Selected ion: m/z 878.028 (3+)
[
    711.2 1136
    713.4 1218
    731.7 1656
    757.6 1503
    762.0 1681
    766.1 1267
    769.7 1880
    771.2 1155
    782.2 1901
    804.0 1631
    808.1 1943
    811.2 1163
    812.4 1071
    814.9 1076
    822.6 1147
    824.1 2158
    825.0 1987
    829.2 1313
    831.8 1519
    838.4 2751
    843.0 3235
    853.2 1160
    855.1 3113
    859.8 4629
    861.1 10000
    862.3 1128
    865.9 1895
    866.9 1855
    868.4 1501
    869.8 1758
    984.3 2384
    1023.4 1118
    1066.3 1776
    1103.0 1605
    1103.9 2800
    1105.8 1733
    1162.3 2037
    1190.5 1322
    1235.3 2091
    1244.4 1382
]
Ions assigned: {"711.2": "y(5)", "984.3": "y(8) +SDA", "1103.0": "y(18)++", "731.7": "b(13)++", "868.4": "b(15)++ +WS", "1105.8": "b(19)++", "1162.3": "b(20)++ +I", "859.8": "b(15)-H2O++ or b(15)-NH3++"}
Plausible peptides:
- DPSQGLYC[Carbamidomethyl]HSDDSWSDAQC[Carbamidomethyl]IYK | very likely
Modifications: carbamidomethylation on C8 and carbamidomethylation on C19
Molecular formula: C111H158N30O41S2
Bond coverage: 7 of 21
Residues the ladder does not order: D1-Q4, G5-S13, D16-A17, Q18-C19, Y21-K22

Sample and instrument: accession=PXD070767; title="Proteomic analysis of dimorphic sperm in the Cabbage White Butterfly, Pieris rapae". Species: Pieris rapae rapae. Conditions of this sample: health: wild-caught adult male. Digested with trypsin. Instrument and fragmentation method: Orbitrap Fusion Lumos, CID. The fragment scans are low resolution (about ±0.5 m/z).